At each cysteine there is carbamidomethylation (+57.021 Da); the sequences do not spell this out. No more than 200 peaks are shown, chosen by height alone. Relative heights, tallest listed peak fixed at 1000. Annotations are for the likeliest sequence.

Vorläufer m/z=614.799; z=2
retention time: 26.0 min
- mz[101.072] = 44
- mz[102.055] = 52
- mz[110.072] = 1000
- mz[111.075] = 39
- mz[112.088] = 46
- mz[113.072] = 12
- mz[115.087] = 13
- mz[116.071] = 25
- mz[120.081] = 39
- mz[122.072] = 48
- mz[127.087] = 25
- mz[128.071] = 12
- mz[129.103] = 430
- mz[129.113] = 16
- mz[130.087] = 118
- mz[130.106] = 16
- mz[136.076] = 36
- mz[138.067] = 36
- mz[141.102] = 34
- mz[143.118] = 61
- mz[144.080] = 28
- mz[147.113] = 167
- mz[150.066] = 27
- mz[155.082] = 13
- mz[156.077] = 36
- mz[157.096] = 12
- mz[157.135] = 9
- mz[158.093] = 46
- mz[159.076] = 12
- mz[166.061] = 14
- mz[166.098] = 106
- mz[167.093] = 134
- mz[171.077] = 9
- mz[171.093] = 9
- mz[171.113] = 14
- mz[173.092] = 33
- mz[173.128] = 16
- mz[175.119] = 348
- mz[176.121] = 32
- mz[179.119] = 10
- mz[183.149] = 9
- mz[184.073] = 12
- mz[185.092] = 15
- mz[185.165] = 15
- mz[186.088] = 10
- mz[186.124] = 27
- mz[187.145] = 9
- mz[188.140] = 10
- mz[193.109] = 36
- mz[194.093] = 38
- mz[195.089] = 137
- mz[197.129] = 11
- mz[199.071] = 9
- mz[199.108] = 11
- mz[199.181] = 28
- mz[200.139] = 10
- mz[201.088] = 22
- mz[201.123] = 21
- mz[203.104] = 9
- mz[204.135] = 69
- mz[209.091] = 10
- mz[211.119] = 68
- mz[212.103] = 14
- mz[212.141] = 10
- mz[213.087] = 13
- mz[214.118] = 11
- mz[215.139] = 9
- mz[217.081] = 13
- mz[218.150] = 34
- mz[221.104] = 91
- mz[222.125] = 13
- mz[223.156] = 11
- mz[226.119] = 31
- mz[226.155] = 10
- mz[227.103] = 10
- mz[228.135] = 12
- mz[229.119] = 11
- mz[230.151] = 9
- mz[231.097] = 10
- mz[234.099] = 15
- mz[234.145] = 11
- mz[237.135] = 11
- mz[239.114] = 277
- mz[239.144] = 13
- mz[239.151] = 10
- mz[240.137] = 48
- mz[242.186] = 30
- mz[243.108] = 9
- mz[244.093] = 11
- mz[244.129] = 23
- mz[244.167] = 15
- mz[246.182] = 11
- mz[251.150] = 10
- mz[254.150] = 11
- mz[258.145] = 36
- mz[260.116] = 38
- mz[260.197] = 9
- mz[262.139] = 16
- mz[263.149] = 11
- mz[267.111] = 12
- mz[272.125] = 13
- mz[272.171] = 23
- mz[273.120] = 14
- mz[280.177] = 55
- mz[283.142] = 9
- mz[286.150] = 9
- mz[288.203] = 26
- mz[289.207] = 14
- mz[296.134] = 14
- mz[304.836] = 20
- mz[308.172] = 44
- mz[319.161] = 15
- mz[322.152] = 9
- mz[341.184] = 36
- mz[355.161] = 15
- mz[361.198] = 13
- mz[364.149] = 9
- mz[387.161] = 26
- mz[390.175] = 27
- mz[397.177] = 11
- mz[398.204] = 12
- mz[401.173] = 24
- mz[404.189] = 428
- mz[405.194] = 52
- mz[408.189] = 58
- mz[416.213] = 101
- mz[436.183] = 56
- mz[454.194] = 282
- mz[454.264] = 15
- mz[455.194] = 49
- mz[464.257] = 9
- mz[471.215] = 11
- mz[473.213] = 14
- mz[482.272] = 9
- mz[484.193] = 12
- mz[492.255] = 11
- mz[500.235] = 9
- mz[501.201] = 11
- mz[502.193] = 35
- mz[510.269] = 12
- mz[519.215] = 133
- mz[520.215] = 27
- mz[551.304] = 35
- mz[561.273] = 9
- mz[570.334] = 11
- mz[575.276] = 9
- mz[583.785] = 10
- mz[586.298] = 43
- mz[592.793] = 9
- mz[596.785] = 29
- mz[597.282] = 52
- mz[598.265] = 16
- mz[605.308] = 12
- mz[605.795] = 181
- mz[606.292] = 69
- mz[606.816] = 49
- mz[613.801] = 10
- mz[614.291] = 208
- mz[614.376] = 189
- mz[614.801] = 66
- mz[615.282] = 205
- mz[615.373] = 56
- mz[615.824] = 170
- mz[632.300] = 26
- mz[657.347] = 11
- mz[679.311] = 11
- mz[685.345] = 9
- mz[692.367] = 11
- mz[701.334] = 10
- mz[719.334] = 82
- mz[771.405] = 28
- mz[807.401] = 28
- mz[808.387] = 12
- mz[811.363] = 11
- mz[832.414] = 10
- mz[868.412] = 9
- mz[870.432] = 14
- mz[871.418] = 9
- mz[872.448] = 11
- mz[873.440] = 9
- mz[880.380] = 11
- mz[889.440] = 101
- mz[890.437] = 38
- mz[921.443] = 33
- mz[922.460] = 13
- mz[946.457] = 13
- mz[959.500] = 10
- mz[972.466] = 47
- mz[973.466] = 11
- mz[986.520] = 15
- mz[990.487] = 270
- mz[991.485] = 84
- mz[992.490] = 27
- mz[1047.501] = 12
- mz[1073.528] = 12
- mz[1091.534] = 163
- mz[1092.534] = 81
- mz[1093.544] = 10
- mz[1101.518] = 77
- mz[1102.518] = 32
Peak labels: 175.119 y1 +R, 404.189 y3 +ND, 519.215 y4 +N[Deamidated], 632.300 y5 +L, 719.334 y6 +S, 832.414 y7 +L, 889.440 y8 +G, 990.487 y9 +T, 1091.534 y10 +T, 239.114 b2 +HT, 510.269 b5 +TGL, 158.093 y1-17, 273.120 y2-17, 387.161 y3-17, 501.201 y4-18, 502.193 y4-17, 1073.528 y10-18, 221.104 b2-18, 322.152 b3-18, 492.255 b5-18, 692.367 b7-18, 807.401 b8-18, 808.387 b8-17, 921.443 b9-18, 211.119 a2, 482.272 a5, 605.795 parent-18(2+), 614.801 parent(2+), 143.118 internal GL-28, 159.076 internal TG, 171.113 internal GL, 173.128 internal LS-28, 185.092 internal TT-18, 201.123 internal LS, 203.104 internal TT, 229.119 internal LN[Deamidated], 240.137 internal GLS-18, 258.145 internal GLS, 110.072 Imm-H, 112.088 Imm-R-17, 129.113 Imm-R, 111.075 Imm-H 13C, 176.121 y1 13C, 405.194 y3 13C, 520.215 y4 13C, 606.292 parent-18(2+) 13C, 890.437 y8 13C, 991.485 y9 13C, 992.490 y9 13C2, 1092.534 y10 13C, 1093.544 y10 13C2
Shortlist:
- HTTGLSLN[Deamidated]NDR | 0.99
Elemental formula: C49H81N17O20 | Monoisotopic mass: 1227.5844 Da | Matched intensity: 46% | Bond coverage: 9 of 10 | Observed mass: 1227.583 Da

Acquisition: Species sampled: Homo sapiens. The sample: material: liver tissue; method: LC-MS/MS, Q Exactive HF. Fragmentation mode: HCD.